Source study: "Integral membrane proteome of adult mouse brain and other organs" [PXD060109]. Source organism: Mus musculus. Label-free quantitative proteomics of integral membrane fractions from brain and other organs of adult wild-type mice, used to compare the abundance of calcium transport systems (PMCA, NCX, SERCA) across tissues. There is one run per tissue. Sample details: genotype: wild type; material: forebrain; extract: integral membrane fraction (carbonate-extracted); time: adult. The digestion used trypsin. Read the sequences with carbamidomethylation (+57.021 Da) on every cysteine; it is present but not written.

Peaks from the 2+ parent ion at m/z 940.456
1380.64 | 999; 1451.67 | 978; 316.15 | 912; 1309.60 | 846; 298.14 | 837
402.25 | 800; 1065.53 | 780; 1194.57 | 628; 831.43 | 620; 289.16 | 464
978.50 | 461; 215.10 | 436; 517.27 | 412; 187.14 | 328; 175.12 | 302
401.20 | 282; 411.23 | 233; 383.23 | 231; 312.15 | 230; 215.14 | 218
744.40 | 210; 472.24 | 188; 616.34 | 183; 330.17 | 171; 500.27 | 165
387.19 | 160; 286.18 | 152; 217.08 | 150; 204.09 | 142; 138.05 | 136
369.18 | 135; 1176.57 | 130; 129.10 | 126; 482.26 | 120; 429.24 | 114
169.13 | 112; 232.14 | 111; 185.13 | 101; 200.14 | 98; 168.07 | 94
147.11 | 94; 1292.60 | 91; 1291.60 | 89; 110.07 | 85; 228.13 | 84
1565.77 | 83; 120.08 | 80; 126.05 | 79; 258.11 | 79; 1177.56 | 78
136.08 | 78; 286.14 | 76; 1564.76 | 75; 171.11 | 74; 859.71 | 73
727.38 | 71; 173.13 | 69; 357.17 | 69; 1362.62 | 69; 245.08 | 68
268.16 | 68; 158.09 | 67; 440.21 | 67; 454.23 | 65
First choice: VDTIAADESFSQVDLGGR - confident, 99%
Calculated monoisotopic mass: 1878.8959 Da | Explained intensity: 85% | From protein: Ephrin type-B receptor 2 (Ephb2, P54763) | Residues: 138-155 | Taxon: Mus musculus | Neutral mass: 1878.897 Da | Residues the ladder does not order: V1-D2
Fragment matches: 175.12 y1, 232.14 y2, 289.16 y3, 402.25 y4, 517.27 y5, 616.34 y6, 744.40 y7, 831.43 y8, 978.50 y9, 1065.53 y10, 1194.57 y11, 1309.60 y12, 1380.64 y13, 1451.67 y14, 1564.76 y15, 215.10 b2, 316.15 b3, 429.24 b4, 500.27 b5, 158.09 y1-NH3, 1176.57 y11-H2O, 1177.56 y11-NH3, 1291.60 y12-H2O, 1362.62 y13-H2O, 298.14 b3-H2O, 411.23 b4-H2O, 482.26 b5-H2O, 171.11 int(LG), 185.13 int(IA), 187.14 int(TI-CO), 200.14 int(QV-CO), 215.14 int(TI), 217.08 int(DT), 228.13 int(QV), 245.08 int(DE), 258.11 int(AAD), 268.16 int(TIA-H2O), 286.14 int(DLG), 286.18 int(TIA), 312.15 int(DTI-H2O), 330.17 int(DTI), 120.08 imm. F, 1292.60 y12-H2O isotope, 1565.77 y15 isotope